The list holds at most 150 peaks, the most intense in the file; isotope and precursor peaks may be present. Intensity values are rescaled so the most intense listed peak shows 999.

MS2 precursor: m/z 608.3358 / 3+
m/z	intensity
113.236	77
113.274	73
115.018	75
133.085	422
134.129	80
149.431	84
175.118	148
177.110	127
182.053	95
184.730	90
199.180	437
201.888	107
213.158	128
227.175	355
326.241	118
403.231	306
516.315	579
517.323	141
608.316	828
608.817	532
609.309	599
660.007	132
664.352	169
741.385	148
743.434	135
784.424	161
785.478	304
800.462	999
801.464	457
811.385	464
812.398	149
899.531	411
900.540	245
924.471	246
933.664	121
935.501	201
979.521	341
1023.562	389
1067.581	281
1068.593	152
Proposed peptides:
1) LLADEDPGLVGNLLVER, 99%
PTMs: none
Chemical formula: C80H135N21O27
Calculated monoisotopic mass: 1821.9836 Da
Precursor error: +1.1 ppm
Intensity explained: 47%
Order not shown by the fragments: A3-G8, N12-L13, V15-E16
Interpreted peaks:
ion	m/z
y1	175.118
y3	403.231
y4	516.315
y6	743.434
y7	800.462
y8	899.531
b2	227.175
b8	811.385
b9	924.471
a2	199.180
int. LV	213.158
int. LLV	326.241
y4 13C	517.323
y7 13C	801.464
y8 13C	900.540

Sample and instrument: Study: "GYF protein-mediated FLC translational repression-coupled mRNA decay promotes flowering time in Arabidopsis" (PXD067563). Taxonomy: Arabidopsis thaliana. Experimental condition: material: seedlings; time: 1 week old; genotype: wild type; treatment: GFP-Trap pull-down; extract: GFP-Trap immunoprecipitate, on-bead digest. Enzymatic digestion was performed using trypsin. Instrument and fragmentation method: Orbitrap Eclipse, HCD.